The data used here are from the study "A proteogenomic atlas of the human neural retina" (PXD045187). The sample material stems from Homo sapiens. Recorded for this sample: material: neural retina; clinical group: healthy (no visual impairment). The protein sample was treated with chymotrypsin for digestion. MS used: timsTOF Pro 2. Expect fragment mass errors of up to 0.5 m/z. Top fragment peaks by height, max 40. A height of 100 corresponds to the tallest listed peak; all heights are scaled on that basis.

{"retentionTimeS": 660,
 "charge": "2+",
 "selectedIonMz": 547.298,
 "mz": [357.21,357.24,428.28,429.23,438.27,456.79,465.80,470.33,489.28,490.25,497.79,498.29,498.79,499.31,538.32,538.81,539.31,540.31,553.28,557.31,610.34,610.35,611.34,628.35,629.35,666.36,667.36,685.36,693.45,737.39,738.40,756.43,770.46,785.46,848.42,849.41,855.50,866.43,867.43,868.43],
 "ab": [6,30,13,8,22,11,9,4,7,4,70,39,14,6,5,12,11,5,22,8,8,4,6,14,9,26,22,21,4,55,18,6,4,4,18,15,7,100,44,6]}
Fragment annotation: 866.43: y8+; 497.79: y9++; 737.39: y7+; 867.43: y8+ M+1; 357.24: b3+; 666.36: y6+; 553.28: y5+; 438.27: y4+; 848.42: y8-H2O+; 738.40: y7+ M+1; 628.35: a6+; 428.28: b4+; 456.79: b9++; 855.50: b8+; 756.43: a7+; 538.32: parent-H2O++
What it could be:
#1 VKEAIDKAGY [0.99]
Molecular formula: C49H80N12O16
Monoisotopic mass: 1092.5815 Da
Backbone bonds with an ion: 8 of 9
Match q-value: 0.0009
From protein: Gamma-enolase (ENO2, P09104)
Location: 227-236
Species: Homo sapiens
Order not fixed by the main ion series: K7-A8